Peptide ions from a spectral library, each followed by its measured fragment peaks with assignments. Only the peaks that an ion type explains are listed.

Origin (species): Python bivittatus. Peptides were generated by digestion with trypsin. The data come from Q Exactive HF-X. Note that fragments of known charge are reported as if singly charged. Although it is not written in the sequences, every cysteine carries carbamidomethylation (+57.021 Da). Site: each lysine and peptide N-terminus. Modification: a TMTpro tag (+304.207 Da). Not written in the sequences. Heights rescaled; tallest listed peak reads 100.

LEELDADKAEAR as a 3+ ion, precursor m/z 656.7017
158.092 [8] y1-NH3 | 175.119 [40] y1 | 229.129 [6] y2-NH3 | 246.156 [61] y2 | 305.214 [33] whole tag | 390.304 [11] a1
418.299 [26] b1 | 446.236 [7] y4 | 547.341 [16] b2 | 676.384 [26] b3 | 789.467 [10] b4 | 878.538 [41] y5
993.565 [5] y6 | 1064.602 [51] y7 | 1090.558 [13] b7 | 1179.628 [11] y8 | 1292.715 [13] y9 | 1421.756 [9] y10
1522.861 [5] b8 | 1550.799 [16] y11 | 1722.935 [10] b10 | 1968.089 [100] parent
How sure: 99%